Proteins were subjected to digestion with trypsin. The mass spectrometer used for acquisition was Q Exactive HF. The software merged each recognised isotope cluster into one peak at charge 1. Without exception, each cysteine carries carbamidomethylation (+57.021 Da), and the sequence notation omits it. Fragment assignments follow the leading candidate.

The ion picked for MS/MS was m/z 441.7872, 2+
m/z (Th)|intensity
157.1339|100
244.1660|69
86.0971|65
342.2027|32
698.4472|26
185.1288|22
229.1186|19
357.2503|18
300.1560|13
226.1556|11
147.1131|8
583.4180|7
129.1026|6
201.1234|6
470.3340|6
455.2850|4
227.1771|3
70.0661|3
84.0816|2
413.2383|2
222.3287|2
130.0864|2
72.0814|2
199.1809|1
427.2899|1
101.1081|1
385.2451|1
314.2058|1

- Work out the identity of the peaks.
  147.1131: y1 +K, 244.1660: y2 +P, 357.2503: y3 +L, 470.3340: y4 +I, 583.4180: y5 +L, 698.4472: y6 +D, 185.1288: b2 +AL, 300.1560: b3 +D, 413.2383: b4 +L, 129.1026: y1-H2O, 130.0864: y1-NH3, 226.1556: y2-H2O, 157.1339: a2, 385.2451: a4, 199.1809: internal LI-CO, 201.1234: internal LD-CO, 227.1771: internal LI, 229.1186: internal LD, 342.2027: internal LDL, 455.2850: internal LDLI, 70.0661: Imm-P, 84.0816: Imm-K-NH3, 86.0971: Imm-L/I, 101.1081: Imm-K

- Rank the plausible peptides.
  ALDLILPK
ID confidence: high, 99%
Alternative assignments: none in contention

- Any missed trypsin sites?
  Zero.

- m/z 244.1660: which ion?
  Identity of m/z 244.1660: y2 - the last 2 residues (PK), charge 1+.

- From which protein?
  Adenylosuccinate lyase (SMACR_05360, A0A8S8ZNG2), residues 123 to 130.

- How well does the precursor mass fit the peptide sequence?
  Error +1.4 ppm vs. calculated m/z 441.7866.